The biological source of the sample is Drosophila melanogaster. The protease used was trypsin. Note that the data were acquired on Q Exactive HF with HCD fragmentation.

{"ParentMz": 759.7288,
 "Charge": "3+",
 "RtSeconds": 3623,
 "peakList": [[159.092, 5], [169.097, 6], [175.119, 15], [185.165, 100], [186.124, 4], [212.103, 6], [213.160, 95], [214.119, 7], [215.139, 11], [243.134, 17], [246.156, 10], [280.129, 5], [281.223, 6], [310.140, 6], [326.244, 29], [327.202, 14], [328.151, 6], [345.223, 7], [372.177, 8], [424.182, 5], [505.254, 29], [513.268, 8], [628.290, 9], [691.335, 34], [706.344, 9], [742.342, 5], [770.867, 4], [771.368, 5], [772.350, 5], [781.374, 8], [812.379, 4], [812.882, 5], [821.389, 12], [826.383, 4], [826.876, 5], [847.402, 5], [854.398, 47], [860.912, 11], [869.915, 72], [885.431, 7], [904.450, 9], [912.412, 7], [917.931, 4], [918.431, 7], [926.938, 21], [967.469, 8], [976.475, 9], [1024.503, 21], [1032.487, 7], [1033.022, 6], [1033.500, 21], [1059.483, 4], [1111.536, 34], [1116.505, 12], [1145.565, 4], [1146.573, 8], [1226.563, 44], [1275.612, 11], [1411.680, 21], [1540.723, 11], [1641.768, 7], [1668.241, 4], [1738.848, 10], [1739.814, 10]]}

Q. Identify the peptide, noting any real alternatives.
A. LVIVNPTEK[+57.0215]DSGIYWC[+57.0215]VAR (highly likely, 90%)

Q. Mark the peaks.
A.
175.12 → y(1)
246.16 → y(2)
345.22 → y(3)
505.25 → y(4)
691.34 → y(5)
854.40 → y(6)
1024.50 → y(8)
1111.54 → y(9)
1226.56 → y(10)
1411.68 → y(11)
706.34 → y(11)++
1540.72 → y(12)
770.87 → y(12)++
1641.77 → y(13)
821.39 → y(13)++
869.92 → y(14)++
926.94 → y(15)++
976.48 → y(16)++
1033.02 → y(17)++
213.16 → b(2)
326.24 → b(3)
812.38 → y(13)-H2O++
812.88 → y(13)-NH3++
860.91 → y(14)-H2O++
917.93 → y(15)-H2O++
918.43 → y(15)-NH3++
185.17 → a(2)
186.12 → int. VN-CO
212.10 → int. NP
214.12 → int. VN
310.14 → int. PTE-H2O
327.20 → int. IVN
328.15 → int. PTE
513.27 → int. PTEK[+57.0215]
628.29 → int. PTEK[+57.0215]D
159.09 → imm. W
771.37 → y(12)++ 13C

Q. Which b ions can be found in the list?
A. b2 and b3.

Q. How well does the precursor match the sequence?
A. Computed m/z 759.7281, giving +1.0 ppm error.

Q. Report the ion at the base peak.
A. m/z 185.165 is identified as a(2), representing the first 2 residues (LV), charge 1+, minus CO.

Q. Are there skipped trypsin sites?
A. Zero.